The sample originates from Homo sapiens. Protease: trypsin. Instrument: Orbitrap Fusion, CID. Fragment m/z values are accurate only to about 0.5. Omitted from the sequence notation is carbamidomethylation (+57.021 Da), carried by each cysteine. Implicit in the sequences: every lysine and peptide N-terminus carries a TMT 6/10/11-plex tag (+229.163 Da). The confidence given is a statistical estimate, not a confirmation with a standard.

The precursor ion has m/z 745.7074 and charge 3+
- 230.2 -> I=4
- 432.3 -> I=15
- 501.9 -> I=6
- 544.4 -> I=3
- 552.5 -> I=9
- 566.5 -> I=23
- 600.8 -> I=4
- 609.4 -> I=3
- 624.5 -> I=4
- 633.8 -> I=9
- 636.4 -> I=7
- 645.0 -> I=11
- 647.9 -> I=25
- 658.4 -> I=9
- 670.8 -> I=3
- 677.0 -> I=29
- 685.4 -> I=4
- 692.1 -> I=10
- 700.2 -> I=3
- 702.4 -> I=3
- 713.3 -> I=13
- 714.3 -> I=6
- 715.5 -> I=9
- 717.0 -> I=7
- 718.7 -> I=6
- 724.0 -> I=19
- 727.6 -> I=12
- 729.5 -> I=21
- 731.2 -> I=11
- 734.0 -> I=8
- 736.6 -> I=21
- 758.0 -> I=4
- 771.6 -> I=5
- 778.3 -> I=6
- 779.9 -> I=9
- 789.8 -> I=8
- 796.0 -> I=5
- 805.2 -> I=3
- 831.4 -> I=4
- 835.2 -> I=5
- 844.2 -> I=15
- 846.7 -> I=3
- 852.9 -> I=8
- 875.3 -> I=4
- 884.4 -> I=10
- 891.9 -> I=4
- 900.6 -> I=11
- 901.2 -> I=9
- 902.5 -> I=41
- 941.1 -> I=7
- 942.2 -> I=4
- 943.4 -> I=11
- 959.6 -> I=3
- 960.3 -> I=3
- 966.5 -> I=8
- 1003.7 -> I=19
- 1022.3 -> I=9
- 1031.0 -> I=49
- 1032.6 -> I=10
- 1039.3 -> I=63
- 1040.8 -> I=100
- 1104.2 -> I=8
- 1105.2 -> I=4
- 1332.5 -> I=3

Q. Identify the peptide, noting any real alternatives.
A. SDVNKEYYTQNMER
Chance of being right: 99%

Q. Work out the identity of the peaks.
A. 552.5 is y(8)++; 566.5 is b(6)++; 645.0 is b(4); 647.9 is b(7)++; 677.0 is y(5); 729.5 is b(8)++; 778.3 is y(6); 779.9 is b(9)++; 796.0 is y(10)++; 852.9 is y(11)++; 891.9 is b(11)-H2O++; 900.6 is b(11)++; 902.5 is y(12)++; 941.1 is y(7); 942.2 is y(7) M+1; 959.6 is y(13)++; 966.5 is b(12)++; 1022.3 is b(13)-NH3++ or b(13)-H2O++; 1031.0 is b(13)++; 1104.2 is y(8); 1105.2 is y(8) M+1

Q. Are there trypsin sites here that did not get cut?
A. Yes: after K5 (1 in all).

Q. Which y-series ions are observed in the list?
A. y5, y6, y7, y8, y10, y11, y12 and y13.

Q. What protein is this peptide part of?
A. Pre-mRNA-splicing factor RBM22 (RBM22, Q9NW64), residues 110 to 123.

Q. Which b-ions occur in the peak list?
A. b4, b6, b7, b8, b9, b11, b12 and b13.